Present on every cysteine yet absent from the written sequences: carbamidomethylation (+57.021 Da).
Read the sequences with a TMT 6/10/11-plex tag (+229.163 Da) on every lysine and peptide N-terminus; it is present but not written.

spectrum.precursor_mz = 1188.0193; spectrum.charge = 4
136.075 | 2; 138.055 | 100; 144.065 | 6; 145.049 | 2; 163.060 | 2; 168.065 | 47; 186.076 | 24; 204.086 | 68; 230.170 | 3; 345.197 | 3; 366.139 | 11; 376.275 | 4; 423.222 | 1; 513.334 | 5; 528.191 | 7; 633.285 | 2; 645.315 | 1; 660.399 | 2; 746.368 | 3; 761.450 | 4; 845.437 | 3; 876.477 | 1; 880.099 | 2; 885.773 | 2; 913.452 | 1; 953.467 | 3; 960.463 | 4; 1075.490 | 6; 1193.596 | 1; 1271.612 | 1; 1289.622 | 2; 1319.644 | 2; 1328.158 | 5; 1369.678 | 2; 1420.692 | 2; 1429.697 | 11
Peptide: DQCIVDDITYNVNDTFHK carrying about 2093 Da of N-glycan of unsettled composition, taking the precursor as the M+1 isotope peak (0.90)
Peak annotations: 376.275 [y(1)] | 513.334 [y(2)] | 660.399 [y(3)] | 761.450 [y(4)] | 876.477 [y(5)] | 345.197 [b(1)] | 633.285 [b(3)] | 746.368 [b(4)] | 845.437 [b(5)] | 960.463 [b(6)] | 1075.490 [b(7)] | 1289.622 [b(9)] | 1271.612 [b(9)-H2O] | 138.055 [HexNAc fragment oxonium] | 144.065 [HexNAc fragment oxonium] | 168.065 [HexNAc-2H2O oxonium] | 186.076 [HexNAc-H2O oxonium] | 204.086 [HexNAc oxonium] | 366.139 [HexHexNAc oxonium] | 528.191 [Hex2HexNAc oxonium] | 885.773 [Y0^3] | 953.467 [Y1^3] | 1328.158 [Y0^2] | 1429.697 [Y1^2] | 136.075 [Y immonium] | 230.170 [cleaved tag]

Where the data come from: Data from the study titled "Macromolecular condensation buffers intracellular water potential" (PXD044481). This sample is of Mus musculus origin. Sample details: material: primary lung fibroblasts; tmt channels: control, hypoosmotic, hyperosmotic, low temperature, high temperature (duplicates) mixed in one run. Proteins were cut into peptides with trypsin. MS/MS on Q Exactive, fragmentation by HCD.